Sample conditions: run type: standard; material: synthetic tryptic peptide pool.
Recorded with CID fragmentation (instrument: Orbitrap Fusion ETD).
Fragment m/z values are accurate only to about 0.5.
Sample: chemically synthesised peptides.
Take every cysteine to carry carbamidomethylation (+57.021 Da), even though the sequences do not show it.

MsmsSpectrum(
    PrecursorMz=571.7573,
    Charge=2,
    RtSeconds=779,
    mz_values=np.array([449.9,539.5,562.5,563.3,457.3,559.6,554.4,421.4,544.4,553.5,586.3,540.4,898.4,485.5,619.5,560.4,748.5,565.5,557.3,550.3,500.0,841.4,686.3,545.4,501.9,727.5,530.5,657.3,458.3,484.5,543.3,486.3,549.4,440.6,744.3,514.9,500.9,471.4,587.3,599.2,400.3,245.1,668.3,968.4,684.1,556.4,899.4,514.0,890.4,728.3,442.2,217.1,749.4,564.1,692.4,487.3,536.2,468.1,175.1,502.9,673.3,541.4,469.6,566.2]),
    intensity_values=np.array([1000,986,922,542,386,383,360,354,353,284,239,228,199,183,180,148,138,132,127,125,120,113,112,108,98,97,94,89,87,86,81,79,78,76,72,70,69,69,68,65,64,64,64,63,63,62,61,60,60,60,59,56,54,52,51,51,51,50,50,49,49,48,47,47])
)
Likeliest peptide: DEGPSAEGPQR (99%)
Modified residues: none
Theoretical neutral mass: 1141.5000 Da
Precursor mass error: +0.1 ppm
Explained intensity: 41%
Bond coverage: 8 of 10
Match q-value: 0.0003
Neutral mass: 1141.500 Da
Matched peaks: 175.1 (y1) | 400.3 (y3) | 457.3 (y4) | 586.3 (y5) | 657.3 (y6) | 744.3 (y7) | 841.4 (y8) | 421.4 (y8(2+)) | 898.4 (y9) | 449.9 (y9(2+)) | 245.1 (b2) | 557.3 (b6) | 686.3 (b7) | 968.4 (b10) | 668.3 (b7-H2O) | 217.1 (a2) | 562.5 (precursor-H2O(2+)) | 458.3 (y4 isotope) | 587.3 (y5 isotope) | 899.4 (y9 isotope)